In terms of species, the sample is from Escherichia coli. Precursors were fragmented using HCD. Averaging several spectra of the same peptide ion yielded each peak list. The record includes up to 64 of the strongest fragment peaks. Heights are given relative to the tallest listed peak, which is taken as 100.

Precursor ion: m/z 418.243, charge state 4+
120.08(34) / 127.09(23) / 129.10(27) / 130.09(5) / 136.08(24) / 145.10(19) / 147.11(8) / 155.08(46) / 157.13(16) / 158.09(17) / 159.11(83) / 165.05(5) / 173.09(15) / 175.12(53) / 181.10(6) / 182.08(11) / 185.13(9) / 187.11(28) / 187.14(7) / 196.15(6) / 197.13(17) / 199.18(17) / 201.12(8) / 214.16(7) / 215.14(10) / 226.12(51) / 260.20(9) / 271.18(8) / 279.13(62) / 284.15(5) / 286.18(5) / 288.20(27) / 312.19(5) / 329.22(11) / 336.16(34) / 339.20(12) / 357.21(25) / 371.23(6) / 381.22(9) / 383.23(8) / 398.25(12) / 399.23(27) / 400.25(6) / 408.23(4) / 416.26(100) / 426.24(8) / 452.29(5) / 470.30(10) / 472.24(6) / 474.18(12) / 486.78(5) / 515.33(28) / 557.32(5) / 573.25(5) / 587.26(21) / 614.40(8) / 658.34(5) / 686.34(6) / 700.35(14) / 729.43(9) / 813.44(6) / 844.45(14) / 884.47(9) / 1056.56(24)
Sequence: ATALILDKDDVVQLR
Confidence in the match: confident, 99%
Next best: none
Modifications: none
Share of listed intensity explained: 51%
Cleavages seen: 11 of 14
Source protein: Multidrug resistance protein MdtE (mdtE, P37636)
Protein positions: 317-331
Peaks accounted for: 175.12 = y1 | 288.20 = y2 | 416.26 = y3 | 515.33 = y4 | 614.40 = y5 | 729.43 = y6 | 844.45 = y7 | 486.78 = y8^2 | 173.09 = b2 | 357.21 = b4 | 470.30 = b5 | 1056.56 = b10 | 158.09 = y1-17 | 271.18 = y2-17 | 398.25 = y3-18 | 399.23 = y3-17 | 155.08 = b2-18 | 226.12 = b3-18 | 339.20 = b4-18 | 452.29 = b5-18 | 145.10 = a2 | 329.22 = a4 | 557.32 = parent^3 | 157.13 = AL-28 internal | 185.13 = AL internal | 286.18 = TAL internal | 472.24 = LDKD internal | 474.18 = DKDD internal